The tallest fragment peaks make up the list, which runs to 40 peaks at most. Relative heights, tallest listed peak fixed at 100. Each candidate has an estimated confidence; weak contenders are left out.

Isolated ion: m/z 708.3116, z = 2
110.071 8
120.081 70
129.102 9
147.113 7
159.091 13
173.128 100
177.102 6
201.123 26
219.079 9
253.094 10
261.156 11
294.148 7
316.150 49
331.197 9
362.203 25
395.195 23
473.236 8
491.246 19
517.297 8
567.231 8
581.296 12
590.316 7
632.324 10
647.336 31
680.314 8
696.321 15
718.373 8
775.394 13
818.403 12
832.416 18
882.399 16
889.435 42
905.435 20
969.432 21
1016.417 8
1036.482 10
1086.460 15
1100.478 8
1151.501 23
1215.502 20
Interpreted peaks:
y1 147.11
y2 294.15
y3 395.20
y5 581.30
y6 696.32
y7 882.40
y8 969.43
y9 1100.48
y10 1215.50
b2 201.12
b3 316.15
y1-H2O 129.10
y3-CH4SO 331.20
y5-CH4SO 517.30
y6-CH4SO 632.32
y7-CH4SO 818.40
y8-CH4SO 905.44
y9-CH4SO 1036.48
y10-CH4SO 1151.50
a2 173.13
int MS 219.08
immonium W 159.09
Best candidate: SIDMSWDSVTM[+15.9949]K
Conf.: confident
Chemical formula: C59H94N14O22S2 | Precursor error: -1.6 ppm | Share of listed intensity explained: 58% | Observed mass: 1414.609 Da | Order not shown by the fragments: S1-I2, S8-V9

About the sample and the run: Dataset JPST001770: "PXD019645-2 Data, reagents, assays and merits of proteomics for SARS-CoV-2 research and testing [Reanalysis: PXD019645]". Proteins were subjected to digestion with trypsin. The data come from Orbitrap Fusion Lumos.